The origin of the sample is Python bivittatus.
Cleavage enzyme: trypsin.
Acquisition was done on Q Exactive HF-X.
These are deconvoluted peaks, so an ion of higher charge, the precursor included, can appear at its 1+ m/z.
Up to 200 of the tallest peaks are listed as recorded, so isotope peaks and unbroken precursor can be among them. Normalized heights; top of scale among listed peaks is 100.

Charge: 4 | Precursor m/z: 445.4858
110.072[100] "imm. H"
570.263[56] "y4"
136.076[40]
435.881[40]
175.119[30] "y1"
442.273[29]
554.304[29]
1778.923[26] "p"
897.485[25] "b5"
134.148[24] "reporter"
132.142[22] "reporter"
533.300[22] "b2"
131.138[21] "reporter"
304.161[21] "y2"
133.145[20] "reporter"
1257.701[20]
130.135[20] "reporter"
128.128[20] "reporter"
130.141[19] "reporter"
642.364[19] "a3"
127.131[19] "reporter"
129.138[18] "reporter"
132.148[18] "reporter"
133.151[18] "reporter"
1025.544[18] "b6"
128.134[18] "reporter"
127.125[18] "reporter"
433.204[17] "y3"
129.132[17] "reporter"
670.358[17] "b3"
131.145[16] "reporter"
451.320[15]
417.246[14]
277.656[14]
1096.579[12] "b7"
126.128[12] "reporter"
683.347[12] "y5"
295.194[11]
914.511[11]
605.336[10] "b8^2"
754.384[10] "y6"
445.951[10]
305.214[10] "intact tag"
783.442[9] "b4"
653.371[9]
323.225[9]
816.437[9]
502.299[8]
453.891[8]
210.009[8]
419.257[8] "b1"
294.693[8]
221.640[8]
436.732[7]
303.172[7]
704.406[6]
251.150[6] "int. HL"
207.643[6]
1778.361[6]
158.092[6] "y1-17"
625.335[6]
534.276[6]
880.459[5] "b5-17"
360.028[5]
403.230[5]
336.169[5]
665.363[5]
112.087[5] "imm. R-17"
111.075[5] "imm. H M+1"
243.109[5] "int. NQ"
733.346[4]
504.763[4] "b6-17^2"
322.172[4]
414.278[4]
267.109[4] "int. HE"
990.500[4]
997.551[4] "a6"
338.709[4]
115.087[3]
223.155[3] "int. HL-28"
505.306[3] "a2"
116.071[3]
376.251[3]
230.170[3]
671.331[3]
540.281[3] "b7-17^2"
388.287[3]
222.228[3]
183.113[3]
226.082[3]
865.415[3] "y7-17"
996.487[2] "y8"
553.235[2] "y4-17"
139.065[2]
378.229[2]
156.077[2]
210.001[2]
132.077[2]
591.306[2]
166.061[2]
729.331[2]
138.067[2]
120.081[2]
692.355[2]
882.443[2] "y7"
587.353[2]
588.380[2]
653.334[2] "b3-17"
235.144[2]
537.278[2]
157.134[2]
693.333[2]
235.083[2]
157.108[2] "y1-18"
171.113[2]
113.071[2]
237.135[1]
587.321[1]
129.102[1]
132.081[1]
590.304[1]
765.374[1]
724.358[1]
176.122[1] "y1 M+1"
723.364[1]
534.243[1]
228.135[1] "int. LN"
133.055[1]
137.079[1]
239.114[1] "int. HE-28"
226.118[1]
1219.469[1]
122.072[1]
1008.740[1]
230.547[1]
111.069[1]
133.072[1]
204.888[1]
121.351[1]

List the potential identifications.
(+304.21)-NNHLNQAIHEER (0.99)

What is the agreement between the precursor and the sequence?
The calculated m/z equals 445.4859; accordingly, the error equals -0.2 ppm.

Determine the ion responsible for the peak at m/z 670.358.
At m/z 670.358: b3, corresponding to the first 3 residues (NNH), charge 1+.

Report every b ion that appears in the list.
b1, b2, b3, b4, b5, b6, b7 and b8.

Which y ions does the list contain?
y1, y2, y3, y4, y5, y6, y7 and y8.